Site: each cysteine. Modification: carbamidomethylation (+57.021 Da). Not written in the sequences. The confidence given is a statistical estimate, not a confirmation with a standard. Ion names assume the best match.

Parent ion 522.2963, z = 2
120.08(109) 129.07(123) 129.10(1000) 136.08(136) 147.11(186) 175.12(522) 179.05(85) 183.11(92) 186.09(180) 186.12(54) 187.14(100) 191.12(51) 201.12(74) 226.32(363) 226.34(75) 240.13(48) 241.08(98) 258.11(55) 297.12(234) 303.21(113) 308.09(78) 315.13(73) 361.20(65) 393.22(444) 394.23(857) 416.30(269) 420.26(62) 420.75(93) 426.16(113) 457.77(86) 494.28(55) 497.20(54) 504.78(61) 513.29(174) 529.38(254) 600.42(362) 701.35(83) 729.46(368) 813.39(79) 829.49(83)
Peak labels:
175.12 → y1
303.21 → y2
416.30 → y3
529.38 → y4
600.42 → y5
729.46 → y6
457.77 → y8(2+)
315.13 → b3
420.26 → y7-H2O(2+)
420.75 → y7-NH3(2+)
297.12 → b3-H2O
426.16 → b4-H2O
497.20 → b5-H2O
513.29 → parent-H2O(2+)
Shortlist:
1. EGQEAILKR (prob. 99%)
Mods: none
Formula: C44H78N14O15
Theoretical neutral mass: 1042.5771 Da
Cleavages seen: 7 of 8
Observed mass: 1042.578 Da

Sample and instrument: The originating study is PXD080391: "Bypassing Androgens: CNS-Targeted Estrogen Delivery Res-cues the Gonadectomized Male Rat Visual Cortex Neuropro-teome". The sample under study is from Rattus norvegicus. The study asks how androgen deprivation by orchiectomy changes the visual cortex proteome of male Brown Norway rats. It also tests whether brain-targeted estradiol delivery from DHED prodrug eye drops reverses these changes. The discovery comparison is intact (naive) versus orchiectomized rats, n=5 each; a second set compares orchiectomized rats given DHED or vehicle eye drops for 21 days. Recorded for this sample: strain: Brown Norway; material: visual cortex. Proteins were cut into peptides with trypsin. Measurements were performed with Orbitrap Exploris 480 as the instrument.